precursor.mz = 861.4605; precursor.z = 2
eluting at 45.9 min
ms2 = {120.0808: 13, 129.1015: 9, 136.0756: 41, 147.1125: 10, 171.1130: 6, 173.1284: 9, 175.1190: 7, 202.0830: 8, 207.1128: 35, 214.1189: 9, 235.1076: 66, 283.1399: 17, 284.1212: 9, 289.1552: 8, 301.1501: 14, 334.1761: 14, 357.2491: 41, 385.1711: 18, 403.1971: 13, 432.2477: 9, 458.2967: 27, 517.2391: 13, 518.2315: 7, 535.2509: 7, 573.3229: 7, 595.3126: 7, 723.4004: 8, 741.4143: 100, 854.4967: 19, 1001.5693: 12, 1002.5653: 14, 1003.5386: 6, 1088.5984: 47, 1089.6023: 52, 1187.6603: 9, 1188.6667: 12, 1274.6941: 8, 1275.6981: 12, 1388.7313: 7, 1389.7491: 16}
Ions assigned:
147.1125 y1
357.2491 y3
458.2967 y4
573.3229 y5
741.4143 y7
854.4967 y8
1001.5693 y9
1088.5984 y10
1187.6603 y11
1274.6941 y12
1388.7313 y13
235.1076 b2
334.1761 b3
535.2509 b5
129.1015 y1-H2O
723.4004 y7-H2O
517.2391 b5-H2O
207.1128 a2
171.1130 int. AV
202.0830 int. NS
214.1189 int. VN
283.1399 int. VNS-H2O
284.1212 int. PAD
301.1501 int. VNS
385.1711 int. PADT
120.0808 imm F
136.0756 imm Y
1002.5653 y9 isotope
1089.6023 y10 isotope
1188.6667 y11 isotope
1275.6981 y12 isotope
Proposed peptide: YAVNSVSFIPADTPLK
Reliability: firm
Mods: none | Formula: C80H124N18O24 | Theoretical neutral mass: 1720.9036 Da | Share of listed intensity explained: 89% | Protein match: L-ascorbate oxidase homolog (OLEA9_A064167, A0A8S0QN07) | Taxon: Olea europaea | Neutral mass: 1720.906 Da | Order not fixed by the main ion series: Y1-A2, P10-A11, P14-L15

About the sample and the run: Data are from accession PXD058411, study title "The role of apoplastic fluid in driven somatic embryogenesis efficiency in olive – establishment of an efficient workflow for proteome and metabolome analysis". Organism(s): Olea europaea subsp. europaea. Recorded for this sample: strain: cultivar Galega vulgar, embryogenic line; material: conditioned culture medium (secretome). The digesting enzyme was trypsin. The mass spectrometer was Orbitrap Exploris 240.